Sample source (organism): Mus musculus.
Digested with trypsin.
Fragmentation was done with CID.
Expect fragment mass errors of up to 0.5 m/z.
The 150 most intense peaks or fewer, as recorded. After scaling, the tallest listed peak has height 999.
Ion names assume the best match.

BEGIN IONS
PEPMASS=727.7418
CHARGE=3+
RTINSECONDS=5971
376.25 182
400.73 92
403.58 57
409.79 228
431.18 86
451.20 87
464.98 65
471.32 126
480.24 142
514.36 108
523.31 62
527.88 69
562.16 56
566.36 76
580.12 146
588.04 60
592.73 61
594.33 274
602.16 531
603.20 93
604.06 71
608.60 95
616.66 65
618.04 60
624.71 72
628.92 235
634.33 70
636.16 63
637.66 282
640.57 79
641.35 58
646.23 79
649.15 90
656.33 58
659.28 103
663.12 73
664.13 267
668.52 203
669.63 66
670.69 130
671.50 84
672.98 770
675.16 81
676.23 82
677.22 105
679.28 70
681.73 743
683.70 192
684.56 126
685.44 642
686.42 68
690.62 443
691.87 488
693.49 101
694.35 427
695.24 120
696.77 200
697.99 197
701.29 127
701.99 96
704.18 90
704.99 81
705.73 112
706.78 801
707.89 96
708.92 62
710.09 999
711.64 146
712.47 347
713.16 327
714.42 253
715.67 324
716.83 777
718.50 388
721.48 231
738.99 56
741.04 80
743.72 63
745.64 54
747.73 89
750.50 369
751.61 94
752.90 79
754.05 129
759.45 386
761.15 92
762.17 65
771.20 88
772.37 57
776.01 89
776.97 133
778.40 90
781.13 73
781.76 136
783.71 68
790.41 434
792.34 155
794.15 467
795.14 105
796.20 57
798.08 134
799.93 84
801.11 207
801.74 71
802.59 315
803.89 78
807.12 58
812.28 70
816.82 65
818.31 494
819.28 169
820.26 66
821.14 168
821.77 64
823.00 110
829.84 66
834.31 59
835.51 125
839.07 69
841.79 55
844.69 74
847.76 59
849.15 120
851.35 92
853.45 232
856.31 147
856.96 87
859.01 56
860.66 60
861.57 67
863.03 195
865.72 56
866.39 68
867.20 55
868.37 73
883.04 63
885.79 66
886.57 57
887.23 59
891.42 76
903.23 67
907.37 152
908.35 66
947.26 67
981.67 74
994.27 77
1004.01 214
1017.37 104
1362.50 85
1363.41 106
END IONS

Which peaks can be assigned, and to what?
451.20: y3 +YLR
580.12: y4 +E
794.15: y6 +IT
907.37: y7 +I
994.27: y8 +S
759.45: y13^2
802.59: y14^2 +S
851.35: y15^2 +P
761.15: b5
594.33: b9^2
637.66: b10^2 +S
694.35: b11^2 +I
1004.01: b16^2
663.12: y5-H2O
646.23: b4-H2O
856.96: b14-H2O^2
480.24: b2 or b7^2
664.13: b4 or y5-NH3
750.50: b12^2 or y13-H2O^2
795.14: y6+i
908.35: y7+i

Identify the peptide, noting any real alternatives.
[+229.1629]-HLPSPPTLDSIITEYLR (very strong)

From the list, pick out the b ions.
b5, b9, b10, b11 and b16.

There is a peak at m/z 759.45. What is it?
Ion y13^2 is the peak at m/z 759.45: the last 13 residues (PPTLDSIITEYLR), charge 2+.